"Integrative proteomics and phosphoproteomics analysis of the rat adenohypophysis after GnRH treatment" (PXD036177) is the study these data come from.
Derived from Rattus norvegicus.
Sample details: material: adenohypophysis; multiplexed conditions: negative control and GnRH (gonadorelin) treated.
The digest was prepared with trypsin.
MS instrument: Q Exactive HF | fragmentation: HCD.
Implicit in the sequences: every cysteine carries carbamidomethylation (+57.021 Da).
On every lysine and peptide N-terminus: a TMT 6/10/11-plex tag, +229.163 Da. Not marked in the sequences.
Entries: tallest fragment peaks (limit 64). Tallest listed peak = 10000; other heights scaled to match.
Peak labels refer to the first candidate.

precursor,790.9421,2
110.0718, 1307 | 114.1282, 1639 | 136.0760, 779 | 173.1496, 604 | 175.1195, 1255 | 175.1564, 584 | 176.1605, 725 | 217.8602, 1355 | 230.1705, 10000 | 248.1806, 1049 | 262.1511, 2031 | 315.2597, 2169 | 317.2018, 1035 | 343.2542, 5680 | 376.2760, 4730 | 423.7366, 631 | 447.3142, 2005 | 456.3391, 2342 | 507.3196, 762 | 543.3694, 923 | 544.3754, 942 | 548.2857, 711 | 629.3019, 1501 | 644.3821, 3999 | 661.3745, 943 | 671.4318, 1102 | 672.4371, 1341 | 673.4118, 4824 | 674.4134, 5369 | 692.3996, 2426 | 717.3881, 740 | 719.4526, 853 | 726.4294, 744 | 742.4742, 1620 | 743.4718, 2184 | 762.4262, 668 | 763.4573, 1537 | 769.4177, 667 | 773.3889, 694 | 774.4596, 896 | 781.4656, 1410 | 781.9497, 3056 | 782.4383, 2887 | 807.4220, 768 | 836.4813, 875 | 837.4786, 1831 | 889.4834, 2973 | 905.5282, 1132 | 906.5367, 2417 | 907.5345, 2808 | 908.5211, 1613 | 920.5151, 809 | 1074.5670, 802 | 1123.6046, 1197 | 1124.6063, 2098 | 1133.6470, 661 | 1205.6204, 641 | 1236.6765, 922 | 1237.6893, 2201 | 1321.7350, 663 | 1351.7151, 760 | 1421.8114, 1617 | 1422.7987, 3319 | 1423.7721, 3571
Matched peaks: 376.2760 (y1 +K), 507.3196 (y2 +M), 692.3996 (y4 +NA), 807.4220 (y5 +N(deam)), 920.5151 (y6 +L), 317.2018 (b1 +S), 548.2857 (b4 +SGS), 661.3745 (b5 +L), 774.4596 (b6 +L), 889.4834 (b7 +N(deam)), 1074.5670 (b9 +NA), 1205.6204 (b10 +M), 781.9497 (prec-18^2), 782.4383 (prec-17^2), 230.1705 (whole tag)
Proposed sequence: SSGSLLN(deam)NAMK
Certainty: 0.99
Calculated mass: 1579.8645 Da
Precursor error: +3.2 ppm
Backbone bonds with an ion: 7 of 10
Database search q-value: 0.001
Residues the ladder does not order: S2-S4, N8-A9